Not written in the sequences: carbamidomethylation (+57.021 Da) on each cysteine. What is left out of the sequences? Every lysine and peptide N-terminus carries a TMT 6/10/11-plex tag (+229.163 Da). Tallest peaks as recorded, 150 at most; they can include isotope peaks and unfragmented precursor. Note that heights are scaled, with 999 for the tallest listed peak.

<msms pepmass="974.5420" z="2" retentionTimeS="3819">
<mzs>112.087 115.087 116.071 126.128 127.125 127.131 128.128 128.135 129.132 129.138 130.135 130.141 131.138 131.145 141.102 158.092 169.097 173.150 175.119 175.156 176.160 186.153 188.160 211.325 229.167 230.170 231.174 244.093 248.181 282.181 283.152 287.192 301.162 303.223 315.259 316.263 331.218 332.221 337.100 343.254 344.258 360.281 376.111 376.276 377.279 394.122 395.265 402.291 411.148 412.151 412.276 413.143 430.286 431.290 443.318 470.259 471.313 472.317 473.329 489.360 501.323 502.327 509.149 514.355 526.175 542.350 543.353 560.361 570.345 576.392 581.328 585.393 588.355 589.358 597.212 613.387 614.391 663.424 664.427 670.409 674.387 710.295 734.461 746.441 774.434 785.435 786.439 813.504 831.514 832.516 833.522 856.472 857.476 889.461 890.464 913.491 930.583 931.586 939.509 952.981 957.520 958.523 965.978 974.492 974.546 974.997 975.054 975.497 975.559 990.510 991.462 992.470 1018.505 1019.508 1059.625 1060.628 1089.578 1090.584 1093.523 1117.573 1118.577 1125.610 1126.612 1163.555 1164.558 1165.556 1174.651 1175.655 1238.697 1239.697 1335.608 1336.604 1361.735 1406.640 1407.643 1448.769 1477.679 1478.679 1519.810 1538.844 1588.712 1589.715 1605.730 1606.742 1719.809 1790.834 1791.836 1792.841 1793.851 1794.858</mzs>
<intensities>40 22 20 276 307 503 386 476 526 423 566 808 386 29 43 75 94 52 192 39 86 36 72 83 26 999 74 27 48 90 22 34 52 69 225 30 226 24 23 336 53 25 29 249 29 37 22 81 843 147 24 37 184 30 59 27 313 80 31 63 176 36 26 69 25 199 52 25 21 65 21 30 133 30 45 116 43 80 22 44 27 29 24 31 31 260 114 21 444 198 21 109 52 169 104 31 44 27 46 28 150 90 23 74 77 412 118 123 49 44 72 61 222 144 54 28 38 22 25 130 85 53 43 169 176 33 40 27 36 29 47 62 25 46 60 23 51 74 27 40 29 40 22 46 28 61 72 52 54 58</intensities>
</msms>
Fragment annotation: 230.170 is tag ion, 130.141 is reporter ion, 130.135 is reporter ion, 129.132 is reporter ion, 127.131 is reporter ion, 128.135 is reporter ion, 831.514 is y6, 129.138 is reporter ion, 128.128 is reporter ion, 131.138 is reporter ion, 127.125 is reporter ion, 126.128 is reporter ion, 376.276 is y1, 331.218 is b1, 1018.505 is b7, 832.516 is y6 isotope, 430.286 is b2, 501.323 is b3, 889.461 is b6, 1019.508 is b7 isotope, 588.355 is b4, 1117.573 is b8, 975.054 is prec(2+) isotope, 890.464 is b6 isotope, 1118.577 is b8 isotope, 402.291 is a2, 663.424 is y4, 974.546 is prec(2+), 231.174 is tag ion isotope, 303.223 is a1, 576.392 is y3, 489.360 is y2, 1059.625 is y8, 975.559 is prec(2+) 2nd isotope, 990.510 is a7, 930.583 is y7, 1174.651 is y9, 1089.578 is a8, 502.327 is b3 isotope, 746.441 is a5, 774.434 is b5, 473.329 is a3, 589.358 is b4 isotope, 431.290 is b2 isotope, 377.279 is y1 isotope, 131.145 is reporter ion, 1060.628 is y8 isotope, 931.586 is y7 isotope, 1175.655 is y9 isotope, 560.361 is a4, 332.221 is b1 isotope, 412.276 is b2-18, 734.461 is y5, 664.427 is y4 isotope, 1090.584 is a8 isotope, 813.504 is y6-18, 570.345 is b4-18, 833.522 is y6 2nd isotope
Ranked matches:
1) TVASWDEVPASSLK, 0.99
Modified residues: only the fixed ones
Monoisotopic mass: 1947.0719 Da
Cleavages seen: 13 of 13
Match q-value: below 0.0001
Residues whose order the peaks leave open: none

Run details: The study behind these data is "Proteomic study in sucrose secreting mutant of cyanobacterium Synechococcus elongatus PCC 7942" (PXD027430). Origin (species): Synechococcus elongatus PCC 7942 = FACHB-805. Proteins were cut into peptides with trypsin. The instrument in this experiment was Q Exactive HF.